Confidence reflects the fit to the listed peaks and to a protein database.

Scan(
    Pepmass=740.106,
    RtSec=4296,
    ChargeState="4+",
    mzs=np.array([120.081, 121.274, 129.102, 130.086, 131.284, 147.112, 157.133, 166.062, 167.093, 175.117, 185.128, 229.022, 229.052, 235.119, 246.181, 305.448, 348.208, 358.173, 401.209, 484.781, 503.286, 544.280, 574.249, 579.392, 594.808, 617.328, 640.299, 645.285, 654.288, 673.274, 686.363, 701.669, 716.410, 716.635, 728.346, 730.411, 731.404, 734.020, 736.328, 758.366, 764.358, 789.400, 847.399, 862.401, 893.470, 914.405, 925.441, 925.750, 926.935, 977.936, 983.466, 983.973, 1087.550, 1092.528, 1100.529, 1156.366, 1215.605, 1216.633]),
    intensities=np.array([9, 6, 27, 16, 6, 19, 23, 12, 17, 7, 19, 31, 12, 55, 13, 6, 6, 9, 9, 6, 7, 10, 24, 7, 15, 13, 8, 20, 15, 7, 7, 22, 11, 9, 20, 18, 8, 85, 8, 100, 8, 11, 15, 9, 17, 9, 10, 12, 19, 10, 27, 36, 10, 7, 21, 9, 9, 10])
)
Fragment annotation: 147.112 is y1, 246.181 is y2, 503.286 is y4, 617.328 is y5, 730.411 is y6, 893.470 is y7, 1087.550 is y8, 544.280 is y8²⁺, 594.808 is y9²⁺, 789.400 is y12²⁺, 926.935 is y14²⁺, 983.466 is y15²⁺, 701.669 is y16³⁺, 1100.529 is y17²⁺, 734.020 is y17³⁺, 185.128 is b2, 758.366 is b7, 129.102 is y1-H2O, 130.086 is y1-NH3, 157.133 is a2, 235.119 is internal PH, 358.173 is internal DKN, 120.081 is immonium F, 983.973 is y15²⁺ iso1
Call: LATDKNDPHLC(cam)DFIETH(cam)YLNEQVK, 75%

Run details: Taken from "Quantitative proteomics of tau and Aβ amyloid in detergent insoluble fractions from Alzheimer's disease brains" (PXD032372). Species sampled: Homo sapiens. Conditions of this sample: material: frontal cortex; clinical group: Alzheimer's disease. Proteins were subjected to digestion with trypsin. Fragment spectra were generated by HCD and measured on Orbitrap Eclipse.